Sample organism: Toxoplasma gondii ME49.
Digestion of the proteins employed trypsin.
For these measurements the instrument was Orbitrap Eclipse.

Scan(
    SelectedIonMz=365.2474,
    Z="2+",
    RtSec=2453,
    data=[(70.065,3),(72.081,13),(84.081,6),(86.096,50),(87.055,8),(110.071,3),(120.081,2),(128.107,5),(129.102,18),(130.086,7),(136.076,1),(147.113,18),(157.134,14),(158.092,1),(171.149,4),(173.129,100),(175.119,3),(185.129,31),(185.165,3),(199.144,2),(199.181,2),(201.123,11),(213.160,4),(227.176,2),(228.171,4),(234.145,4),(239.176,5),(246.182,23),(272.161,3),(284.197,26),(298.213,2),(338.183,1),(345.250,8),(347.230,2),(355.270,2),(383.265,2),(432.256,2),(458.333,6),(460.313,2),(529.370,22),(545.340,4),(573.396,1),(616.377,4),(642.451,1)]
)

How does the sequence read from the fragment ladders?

The precursor at m/z 365.2474, charge 2+, has a neutral mass of 728.480 Da.

The y series goes from the C-terminus, and its starting value is water plus a proton (19.018):
y1 147.113: +128.095 = K
y2 246.182: +99.069 = V
y3 345.250: +99.068 = V
y4 458.333: +113.083 = L/I
y5 529.370: +71.037 = A
y6 642.451: +113.081 = L/I
Taking the last y ion from MH+ leaves 87.04 = S

b ions in order from the N-terminus, measured from a proton (1.007):
b2 201.123: +200.116 = tentatively L/I + S, or T + V, order unknown
b3 272.161: +71.038 = A

With a calculated mass of 728.480 Da, SLALVVK is the matched peptide. Note that the steps do not separate L from I.

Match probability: 99%
Peak assignments:
y1: 147.113
y2: 246.182
y3: 345.250
y4: 458.333
y5: 529.370
y6: 642.451
b2: 201.123
b3: 272.161
y1-H2O: 129.102
y1-NH3: 130.086
y2-H2O: 228.171
a2: 173.129
internal LA-CO: 157.134
internal VV-CO: 171.149
internal LA: 185.129
internal LV-CO: 185.165
internal VV: 199.144
internal LV: 213.160
internal ALV: 284.197
internal LAL: 298.213
immonium V: 72.081
immonium K-NH3: 84.081
immonium L/I: 86.096
Probably co-isolated: GVILLSK/2 at m/z 365.25, with y2 234.145, y3 347.230, b4 383.265, y4 460.313, y5 573.396